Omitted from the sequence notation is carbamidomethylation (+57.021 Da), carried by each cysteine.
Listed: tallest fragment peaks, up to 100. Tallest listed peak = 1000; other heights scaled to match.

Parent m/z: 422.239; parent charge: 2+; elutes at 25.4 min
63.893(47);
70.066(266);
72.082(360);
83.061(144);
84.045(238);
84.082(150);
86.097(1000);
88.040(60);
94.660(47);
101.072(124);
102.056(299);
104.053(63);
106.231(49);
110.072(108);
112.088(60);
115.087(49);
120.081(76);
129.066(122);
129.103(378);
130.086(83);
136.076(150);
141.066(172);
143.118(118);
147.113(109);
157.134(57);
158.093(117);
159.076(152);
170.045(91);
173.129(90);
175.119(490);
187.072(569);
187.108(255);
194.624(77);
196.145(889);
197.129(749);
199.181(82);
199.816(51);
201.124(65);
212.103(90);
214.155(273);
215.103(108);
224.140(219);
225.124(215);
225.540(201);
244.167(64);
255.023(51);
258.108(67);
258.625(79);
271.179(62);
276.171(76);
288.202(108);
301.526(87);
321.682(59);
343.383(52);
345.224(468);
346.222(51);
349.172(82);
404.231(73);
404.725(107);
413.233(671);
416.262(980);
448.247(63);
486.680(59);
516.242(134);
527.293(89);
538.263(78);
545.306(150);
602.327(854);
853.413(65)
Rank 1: QLGEAGLR (99%)
Modifications: none | Elemental formula: C35H62N12O12 | Monoisotopic mass: 842.4610 Da | Matched intensity: 54% | Bond coverage: 6 of 7 | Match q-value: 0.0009 | Protein match: Proline--tRNA ligase (proS, A0ABY6IFW4) | Species: Streptomyces peucetius | Order taken from the database: Q1-L2
Interpreted peaks:
y1	175.12
y2	288.20
y3	345.22
y4	416.26
y5	545.31
y6	602.33
y1-NH3	158.09
y5-H2O	527.29
b2-H2O	224.14
b2-NH3	225.12
b6-H2O	538.26
a1	101.07
a2	214.16
a3	271.18
p-H2O^2	413.23
internal AG	129.07
internal GE-CO	159.08
internal GE	187.07
internal GEA	258.11
E-H2O immonium	84.05
L/I immonium	86.10
E immonium	102.06
R-NH3 immonium	112.09

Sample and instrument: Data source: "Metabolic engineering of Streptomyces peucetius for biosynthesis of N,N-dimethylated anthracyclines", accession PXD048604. The sample derives from Streptomyces peucetius subsp. caesius. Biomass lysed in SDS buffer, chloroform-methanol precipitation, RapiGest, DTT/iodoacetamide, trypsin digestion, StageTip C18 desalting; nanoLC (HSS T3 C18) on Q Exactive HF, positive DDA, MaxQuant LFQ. Proteins were digested with trypsin. Note that the data were acquired on Q Exactive HF with HCD fragmentation.